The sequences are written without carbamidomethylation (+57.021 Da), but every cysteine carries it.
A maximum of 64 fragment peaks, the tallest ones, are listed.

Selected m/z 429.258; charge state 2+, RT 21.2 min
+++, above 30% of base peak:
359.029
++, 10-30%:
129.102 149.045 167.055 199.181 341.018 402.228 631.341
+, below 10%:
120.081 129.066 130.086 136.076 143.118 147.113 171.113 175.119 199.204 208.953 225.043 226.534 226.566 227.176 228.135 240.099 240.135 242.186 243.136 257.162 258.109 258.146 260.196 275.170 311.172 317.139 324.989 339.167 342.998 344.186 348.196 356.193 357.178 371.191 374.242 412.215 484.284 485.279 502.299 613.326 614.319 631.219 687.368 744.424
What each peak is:
m/z 129.10: y1-H2O
m/z 130.09: y1-NH3
m/z 147.11: y1
m/z 199.18: a2
m/z 227.18: b2
m/z 257.16: y2-H2O
m/z 258.15: y2-NH3
m/z 275.17: y2
m/z 339.17: int(EQV-H2O)
m/z 356.19: int(QVQ)
m/z 357.18: int(EQV)
m/z 371.19: int(IEQ)
m/z 374.24: y3
m/z 502.30: y4
m/z 613.33: y5-H2O
m/z 614.32: y5-NH3
m/z 631.34: y5
m/z 744.42: y6
Best hit: LIEQVQK (confidence 0.99)
Monoisotopic mass: 856.5018 Da; Intensity explained: 28%; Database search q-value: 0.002; Species: Fervidobacterium pennivorans; Observed mass: 856.501 Da; Residues whose order the peaks leave open: none

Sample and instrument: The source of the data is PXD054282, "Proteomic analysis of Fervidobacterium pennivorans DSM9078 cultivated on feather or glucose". Sample from Fervidobacterium pennivorans DSM 9078. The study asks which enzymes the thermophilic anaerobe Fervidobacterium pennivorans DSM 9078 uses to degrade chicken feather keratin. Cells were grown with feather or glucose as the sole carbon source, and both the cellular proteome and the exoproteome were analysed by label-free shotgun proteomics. Sample details: strain: DSM 9078; genome: CP003260. Digestion enzyme: trypsin. For these measurements the instrument was Orbitrap Exploris 480.